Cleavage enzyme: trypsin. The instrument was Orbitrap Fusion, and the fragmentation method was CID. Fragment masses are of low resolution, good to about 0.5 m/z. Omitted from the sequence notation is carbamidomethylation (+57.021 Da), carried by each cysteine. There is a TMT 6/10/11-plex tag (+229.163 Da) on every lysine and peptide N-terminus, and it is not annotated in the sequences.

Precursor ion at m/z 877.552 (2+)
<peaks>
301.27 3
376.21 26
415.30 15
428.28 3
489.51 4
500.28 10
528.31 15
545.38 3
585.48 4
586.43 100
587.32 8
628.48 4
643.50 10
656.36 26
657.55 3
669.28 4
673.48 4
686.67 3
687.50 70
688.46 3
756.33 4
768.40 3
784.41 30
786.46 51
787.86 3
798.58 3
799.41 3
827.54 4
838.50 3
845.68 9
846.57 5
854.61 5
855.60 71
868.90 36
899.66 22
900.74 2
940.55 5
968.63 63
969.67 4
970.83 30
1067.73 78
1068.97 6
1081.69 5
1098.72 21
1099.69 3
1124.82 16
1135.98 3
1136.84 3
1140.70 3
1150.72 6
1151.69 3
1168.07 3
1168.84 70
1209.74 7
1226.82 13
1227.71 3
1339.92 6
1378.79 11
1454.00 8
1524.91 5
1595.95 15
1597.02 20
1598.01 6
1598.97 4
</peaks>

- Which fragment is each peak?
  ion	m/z
y1	376.21
y2	489.51
y3	586.43
y4	687.50
y5	786.46
y6	899.66
y7	970.83
y8	1098.72
y9	1226.82
y10	1339.92
y11	1454.00
b1	301.27
b2	415.30
b3	528.31
b4	656.36
b5	784.41
b6	855.60
b7	968.63
b8	1067.73
b9	1168.84
b11	1378.79
y5-18	768.40
y8-17	1081.69
y9-17	1209.74
b6-17	838.50
b9-18	1150.72
a3	500.28
a4	628.48
a6	827.54
a7	940.55
a9	1140.70
prec-18^2	868.90
y3+i	587.32
b4+i	657.55
y4+i	688.46
y6+i	900.74
b7+i	969.67
y8+i	1099.69
y9+i	1227.71

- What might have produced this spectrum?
  ANLQQAIVTPLK
Assignment confidence: 99%
Could also be: n/a

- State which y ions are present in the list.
  y1, y2, y3, y4, y5, y6, y7, y8, y9, y10 and y11.

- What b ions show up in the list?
  b1, b2, b3, b4, b5, b6, b7, b8, b9 and b11.

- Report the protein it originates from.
  Targeting protein for Xklp2 (TPX2, Q9ULW0), residues 64 to 75.